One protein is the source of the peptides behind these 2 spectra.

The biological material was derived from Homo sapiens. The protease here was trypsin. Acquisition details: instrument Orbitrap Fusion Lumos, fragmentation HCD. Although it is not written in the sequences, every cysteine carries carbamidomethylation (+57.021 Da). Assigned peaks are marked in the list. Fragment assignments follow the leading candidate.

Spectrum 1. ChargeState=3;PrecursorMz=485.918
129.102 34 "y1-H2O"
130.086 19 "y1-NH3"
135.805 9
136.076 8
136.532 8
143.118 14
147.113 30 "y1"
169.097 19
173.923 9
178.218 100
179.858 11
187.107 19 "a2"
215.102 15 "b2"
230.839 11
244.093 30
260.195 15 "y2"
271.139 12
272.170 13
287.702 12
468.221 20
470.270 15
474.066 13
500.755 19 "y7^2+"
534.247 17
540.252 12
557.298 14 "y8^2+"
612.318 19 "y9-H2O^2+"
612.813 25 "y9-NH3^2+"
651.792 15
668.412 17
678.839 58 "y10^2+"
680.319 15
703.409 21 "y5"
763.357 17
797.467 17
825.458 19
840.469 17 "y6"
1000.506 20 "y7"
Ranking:
1. VDQICHK(gg)NSIK (confidence 99%)

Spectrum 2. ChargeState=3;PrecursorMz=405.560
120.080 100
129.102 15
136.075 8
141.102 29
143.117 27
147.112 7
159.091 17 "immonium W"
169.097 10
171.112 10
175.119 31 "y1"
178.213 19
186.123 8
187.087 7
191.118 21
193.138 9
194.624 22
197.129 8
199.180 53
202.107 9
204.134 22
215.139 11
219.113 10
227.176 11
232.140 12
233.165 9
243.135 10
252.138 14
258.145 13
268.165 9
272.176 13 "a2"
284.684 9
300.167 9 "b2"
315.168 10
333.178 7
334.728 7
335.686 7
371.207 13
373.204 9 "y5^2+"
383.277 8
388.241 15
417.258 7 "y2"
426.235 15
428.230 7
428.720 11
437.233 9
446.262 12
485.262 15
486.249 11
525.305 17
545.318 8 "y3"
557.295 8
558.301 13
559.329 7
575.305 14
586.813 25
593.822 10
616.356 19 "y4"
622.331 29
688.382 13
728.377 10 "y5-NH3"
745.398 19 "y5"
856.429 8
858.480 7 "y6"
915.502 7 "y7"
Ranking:
1. LWGLEAQK(gg)R (confidence 99%)

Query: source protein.
SUMO-activating enzyme subunit 1 (SAE1, Q9UBE0).

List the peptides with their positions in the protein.
LWGLEAQKR (25-33), VDQICHKNSIK (142-152).

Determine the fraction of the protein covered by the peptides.
20/346 residues (6%).